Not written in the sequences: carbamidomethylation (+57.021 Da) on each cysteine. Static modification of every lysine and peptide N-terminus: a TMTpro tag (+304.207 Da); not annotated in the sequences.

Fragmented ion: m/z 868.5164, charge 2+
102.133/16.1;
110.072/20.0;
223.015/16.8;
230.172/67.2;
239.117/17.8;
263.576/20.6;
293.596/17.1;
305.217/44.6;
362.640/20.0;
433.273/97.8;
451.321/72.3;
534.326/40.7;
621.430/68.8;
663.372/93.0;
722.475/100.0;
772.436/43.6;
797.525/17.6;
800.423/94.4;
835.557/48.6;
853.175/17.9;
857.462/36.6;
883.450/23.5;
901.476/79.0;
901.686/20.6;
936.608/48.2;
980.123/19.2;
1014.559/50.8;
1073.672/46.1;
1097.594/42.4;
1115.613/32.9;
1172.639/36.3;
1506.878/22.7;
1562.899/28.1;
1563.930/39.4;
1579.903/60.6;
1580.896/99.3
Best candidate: QTEHTLTGLK
How sure: near certain, 99%
Formula: C64[13C]14H132N16[15N]4O23
Calculated mass: 1735.0125 Da
Precursor error: +3.3 ppm
Share of listed intensity explained: 68%
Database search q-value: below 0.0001
Protein match: Fibronectin type III and SPRY domain-containing protein 1 (Fsd1, Q7TPM6)
Organism: Mus musculus
Observed mass: 1735.018 Da
What each peak is: 110.072 -> imm. H | 239.117 -> HT internal | 305.217 -> cleaved tag | 433.273 -> b1 | 451.321 -> y1 | 534.326 -> b2 | 621.430 -> y3 | 663.372 -> b3 | 722.475 -> y4 | 772.436 -> a4 | 800.423 -> b4 | 835.557 -> y5 | 883.450 -> b5-H2O | 901.476 -> b5 | 936.608 -> y6 | 1014.559 -> b6 | 1073.672 -> y7 | 1097.594 -> b7-H2O | 1115.613 -> b7 | 1172.639 -> b8

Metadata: The analysed material came from Mus musculus. Experimental condition: material: medial prefrontal cortex. Enzymatic digestion was performed using trypsin. The instrument was Orbitrap Fusion Lumos.